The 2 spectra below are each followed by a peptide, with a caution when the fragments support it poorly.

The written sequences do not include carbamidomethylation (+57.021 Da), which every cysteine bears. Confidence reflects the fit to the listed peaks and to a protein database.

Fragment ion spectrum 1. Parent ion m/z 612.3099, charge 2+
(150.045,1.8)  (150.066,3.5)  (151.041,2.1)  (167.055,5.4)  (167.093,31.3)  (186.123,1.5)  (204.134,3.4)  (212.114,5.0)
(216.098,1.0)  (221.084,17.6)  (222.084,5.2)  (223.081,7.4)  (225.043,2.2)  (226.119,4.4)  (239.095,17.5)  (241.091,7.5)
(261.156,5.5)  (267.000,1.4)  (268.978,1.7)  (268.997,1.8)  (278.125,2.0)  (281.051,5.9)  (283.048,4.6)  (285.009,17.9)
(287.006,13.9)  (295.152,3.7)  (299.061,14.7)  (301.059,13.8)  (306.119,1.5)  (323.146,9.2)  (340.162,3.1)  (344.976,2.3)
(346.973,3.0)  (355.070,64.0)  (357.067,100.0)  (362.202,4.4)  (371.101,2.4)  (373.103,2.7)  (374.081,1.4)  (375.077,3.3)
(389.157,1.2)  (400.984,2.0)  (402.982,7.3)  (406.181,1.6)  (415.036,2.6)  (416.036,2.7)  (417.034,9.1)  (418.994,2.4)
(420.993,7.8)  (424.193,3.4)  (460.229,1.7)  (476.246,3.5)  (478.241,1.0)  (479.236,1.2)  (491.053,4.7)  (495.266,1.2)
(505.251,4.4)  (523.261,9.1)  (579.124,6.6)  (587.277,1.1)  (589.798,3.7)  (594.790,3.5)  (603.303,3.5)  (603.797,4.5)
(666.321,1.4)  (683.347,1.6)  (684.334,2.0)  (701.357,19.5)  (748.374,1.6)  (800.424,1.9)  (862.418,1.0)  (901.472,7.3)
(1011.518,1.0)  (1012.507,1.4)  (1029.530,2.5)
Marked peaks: y2 +GK at 204.134, y3 +G at 261.156, y4 +T at 362.202, b8 at 862.418, y2-18 at 186.123, prec-18^2+ at 603.303, prec-17^2+ at 603.797
What it could be:
1. HATEKHSATGGK (0.90)

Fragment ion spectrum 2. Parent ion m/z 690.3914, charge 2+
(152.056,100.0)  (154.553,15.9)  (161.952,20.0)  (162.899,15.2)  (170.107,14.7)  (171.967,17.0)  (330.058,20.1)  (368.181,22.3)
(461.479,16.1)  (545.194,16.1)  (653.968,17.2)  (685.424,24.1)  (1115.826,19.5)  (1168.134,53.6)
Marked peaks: y6 at 685.424
What it could be:
1. QHKDSVALKPTR (0.60)

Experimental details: The peptides come from proteins digested with trypsin. Fragmentation mode: HCD.